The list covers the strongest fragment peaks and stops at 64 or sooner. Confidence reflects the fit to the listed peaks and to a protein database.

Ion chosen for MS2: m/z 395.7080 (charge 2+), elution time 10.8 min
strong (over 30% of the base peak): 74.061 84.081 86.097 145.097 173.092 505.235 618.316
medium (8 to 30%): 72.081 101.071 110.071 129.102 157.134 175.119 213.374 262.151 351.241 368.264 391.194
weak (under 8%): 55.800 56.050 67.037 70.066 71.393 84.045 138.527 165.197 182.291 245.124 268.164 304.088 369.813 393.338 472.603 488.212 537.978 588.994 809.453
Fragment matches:
- 74.061: a1
- 84.045: immonium E-H2O
- 86.097: immonium L/I
- 145.097: a2
- 173.092: b2
- 175.119: y1
- 245.124: y2-NH3
- 262.151: y2
- 268.164: b3-H2O
- 391.194: y3
- 488.212: y4-NH3
- 505.235: y4
- 618.316: y5
Plausible peptides:
#1 TAINESR | 99%
Modified residues: none
Mass error: +4.3 ppm
Residues whose order the peaks leave open: T1-A2

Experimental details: The biological material was derived from Maribacter sp. MAR_2009_72. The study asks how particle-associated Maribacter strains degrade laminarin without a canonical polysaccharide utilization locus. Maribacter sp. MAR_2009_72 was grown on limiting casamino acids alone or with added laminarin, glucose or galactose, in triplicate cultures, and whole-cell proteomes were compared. Sample details: strain: MAR_2009_72 (DSM 29384); material: cells; medium: HaHa_100V with 0.3 g/L casamino acids; treatment: galactose; dose: 2 g/L; time: harvest at OD600 0.25. The protease used was trypsin. MS2 spectra: HCD, acquired on Q Exactive HF.